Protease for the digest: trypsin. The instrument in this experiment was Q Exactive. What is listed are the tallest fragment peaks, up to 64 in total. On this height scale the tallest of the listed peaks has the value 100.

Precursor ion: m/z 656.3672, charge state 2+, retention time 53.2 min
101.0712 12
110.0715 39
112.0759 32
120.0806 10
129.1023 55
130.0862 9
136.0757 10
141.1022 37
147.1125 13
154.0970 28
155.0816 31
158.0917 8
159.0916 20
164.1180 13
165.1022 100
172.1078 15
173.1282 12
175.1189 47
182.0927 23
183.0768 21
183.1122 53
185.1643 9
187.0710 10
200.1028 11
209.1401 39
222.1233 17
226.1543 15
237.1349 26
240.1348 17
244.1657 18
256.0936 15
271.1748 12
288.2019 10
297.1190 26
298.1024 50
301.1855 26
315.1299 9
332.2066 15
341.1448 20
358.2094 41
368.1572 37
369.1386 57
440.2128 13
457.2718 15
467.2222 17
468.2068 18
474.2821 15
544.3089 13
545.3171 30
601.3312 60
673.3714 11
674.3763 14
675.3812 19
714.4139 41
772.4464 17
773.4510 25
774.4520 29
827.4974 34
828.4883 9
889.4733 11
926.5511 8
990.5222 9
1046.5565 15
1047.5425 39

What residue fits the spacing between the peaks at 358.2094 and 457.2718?
The gap comes to 99.0624. The residue that fits is valine (V), residue mass 99.0684.

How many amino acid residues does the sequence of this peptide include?
14 amino acid residues.

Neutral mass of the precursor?
That works out to 1310.720 Da: (m/z − 1.00728) × 2.

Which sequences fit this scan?
QADAVLLGSVGGPK (prob. 99%)

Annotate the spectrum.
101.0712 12 a(1)+
110.0715 39 unknown
112.0759 32 unknown
120.0806 10 unknown
129.1023 55 y(1)-H2O+
130.0862 9 y(1)-NH3+
136.0757 10 unknown
141.1022 37 unknown
147.1125 13 y(1)+
154.0970 28 unknown
155.0816 31 unknown
158.0917 8 unknown
159.0916 20 unknown
164.1180 13 unknown
165.1022 100 unknown
172.1078 15 a(2)+
173.1282 12 unknown
175.1189 47 unknown
182.0927 23 b(2)-H2O+
183.0768 21 b(2)-NH3+
183.1122 53 unknown
185.1643 9 unknown
187.0710 10 unknown
200.1028 11 b(2)+
209.1401 39 unknown
222.1233 17 unknown
226.1543 15 y(2)-H2O+
237.1349 26 unknown
240.1348 17 unknown
244.1657 18 y(2)+
256.0936 15 unknown
271.1748 12 unknown
288.2019 10 unknown
297.1190 26 b(3)-H2O+
298.1024 50 b(3)-NH3+
301.1855 26 y(3)+
315.1299 9 b(3)+
332.2066 15 unknown
341.1448 20 unknown
358.2094 41 y(4)+
368.1572 37 b(4)-H2O+
369.1386 57 b(4)-NH3+
440.2128 13 unknown
457.2718 15 y(5)+
467.2222 17 b(5)-H2O+
468.2068 18 b(5)-NH3+
474.2821 15 unknown
544.3089 13 y(6)+
545.3171 30 unknown
601.3312 60 y(7)+
673.3714 11 unknown
674.3763 14 unknown
675.3812 19 unknown
714.4139 41 y(8)+
772.4464 17 unknown
773.4510 25 unknown
774.4520 29 unknown
827.4974 34 y(9)+
828.4883 9 unknown
889.4733 11 unknown
926.5511 8 unknown
990.5222 9 unknown
1046.5565 15 unknown
1047.5425 39 unknown

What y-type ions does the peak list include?
y1, y2, y3, y4, y5, y6, y7, y8 and y9.

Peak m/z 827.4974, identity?
m/z 827.4974: y(9)+, the last 9 residues (LLGSVGGPK), charge 1+.